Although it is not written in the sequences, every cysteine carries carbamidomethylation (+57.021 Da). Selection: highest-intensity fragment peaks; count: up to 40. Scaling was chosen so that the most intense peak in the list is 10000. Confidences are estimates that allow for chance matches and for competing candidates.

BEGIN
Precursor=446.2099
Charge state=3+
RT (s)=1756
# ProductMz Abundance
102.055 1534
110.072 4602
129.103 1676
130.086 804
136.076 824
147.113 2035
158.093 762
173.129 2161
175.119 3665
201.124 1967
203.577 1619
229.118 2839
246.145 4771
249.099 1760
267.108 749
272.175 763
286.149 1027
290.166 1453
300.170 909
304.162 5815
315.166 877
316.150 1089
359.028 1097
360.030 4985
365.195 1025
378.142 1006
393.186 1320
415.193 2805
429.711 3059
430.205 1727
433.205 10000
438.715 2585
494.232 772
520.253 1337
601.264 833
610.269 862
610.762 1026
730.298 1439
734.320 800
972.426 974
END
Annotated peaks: y1 at 175.119, y2 at 304.162, y3 at 433.205, y6 at 730.298, y8 at 972.426, b3 at 365.195, b4 at 494.232, y1-NH3 at 158.093, y2-H2O at 286.149, y3-H2O at 415.193, y10-H2O^2 at 610.269, y10-NH3^2 at 610.762, HE-H2O internal at 249.099, HE internal at 267.108, imm(E) at 102.055, imm(H) at 110.072
Likeliest peptide: VQHELD(-18.01)EAEER
ID confidence: leaning
Competing matches: VQHELDE(-18.01)AEER (doubtful)
The fragments leave the site open.

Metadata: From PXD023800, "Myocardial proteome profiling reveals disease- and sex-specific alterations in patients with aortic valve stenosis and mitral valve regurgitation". Species sampled: Homo sapiens. The protease here was trypsin. Fragmentation technique: HCD.